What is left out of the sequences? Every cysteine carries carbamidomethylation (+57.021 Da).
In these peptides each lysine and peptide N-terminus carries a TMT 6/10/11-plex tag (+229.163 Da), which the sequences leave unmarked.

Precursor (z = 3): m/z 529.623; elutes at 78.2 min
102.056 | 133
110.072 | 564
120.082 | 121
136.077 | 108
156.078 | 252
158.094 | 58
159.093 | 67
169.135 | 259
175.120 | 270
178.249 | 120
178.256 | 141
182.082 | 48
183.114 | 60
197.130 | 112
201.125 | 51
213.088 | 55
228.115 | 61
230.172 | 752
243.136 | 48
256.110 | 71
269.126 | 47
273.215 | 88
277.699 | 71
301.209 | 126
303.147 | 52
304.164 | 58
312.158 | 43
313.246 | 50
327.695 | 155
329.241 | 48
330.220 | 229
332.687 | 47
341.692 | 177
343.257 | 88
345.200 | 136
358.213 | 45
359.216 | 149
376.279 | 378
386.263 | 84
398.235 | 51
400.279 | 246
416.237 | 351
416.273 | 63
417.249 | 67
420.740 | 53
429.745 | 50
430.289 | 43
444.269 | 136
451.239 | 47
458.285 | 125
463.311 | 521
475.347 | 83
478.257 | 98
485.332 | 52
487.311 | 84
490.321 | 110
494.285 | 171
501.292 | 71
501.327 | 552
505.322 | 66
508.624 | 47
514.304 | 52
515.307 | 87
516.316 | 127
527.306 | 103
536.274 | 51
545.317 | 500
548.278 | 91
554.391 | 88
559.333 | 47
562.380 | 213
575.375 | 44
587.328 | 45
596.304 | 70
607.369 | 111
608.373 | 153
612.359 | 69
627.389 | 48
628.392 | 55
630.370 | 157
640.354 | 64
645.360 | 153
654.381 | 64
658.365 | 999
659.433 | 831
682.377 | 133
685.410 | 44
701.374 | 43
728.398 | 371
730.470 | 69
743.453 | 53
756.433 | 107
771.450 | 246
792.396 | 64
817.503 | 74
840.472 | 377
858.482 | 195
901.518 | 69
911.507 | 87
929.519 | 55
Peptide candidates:
- DVTHLM[Oxidation]EVIER (99%)
Mods: oxidation on M6
Explained intensity: 28%
Bond coverage: 10 of 10
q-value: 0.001
Protein: PAS modulated sigma54 specific transcriptional regulator, Fis family (Dhaf_1727, B8FPV9)
Protein positions: 119-129
Species: Desulfitobacterium hafniense
Observed mass: 1585.847 Da
Stretches of unproven order: none
Fragment matches:
102.056,immonium E
110.072,immonium H
158.094,y1-NH3
175.120,y1
230.172,whole tag
304.164,y2
332.687,b4-H2O++
341.692,b4++
345.200,b1
398.235,b5++
416.273,a2
417.249,y3
444.269,b2
516.316,y4
527.306,b3-H2O
536.274,b7++
545.317,b3
645.360,y5
654.381,a4
682.377,b4
728.398,y6-CH4SO
792.396,y6

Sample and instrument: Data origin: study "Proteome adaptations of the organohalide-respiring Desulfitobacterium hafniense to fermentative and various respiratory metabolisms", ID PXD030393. This sample is of Desulfitobacterium hafniense DCB-2 origin. Cell pellets sonicated, SDS-solubilised, FASP digestion with Lys-C/trypsin, TMT10plex labelling, pooled, OFF-Gel fractionation into 12 fractions; nano RP C18 LC on Orbitrap Fusion Lumos, top-speed DDA with HCD. Sample details: strain: DCB-2; material: cells; extract: OFF-Gel peptide fraction; fraction: 02. Protein cleavage by trypsin. Instrument and fragmentation method: Orbitrap Fusion Lumos, HCD.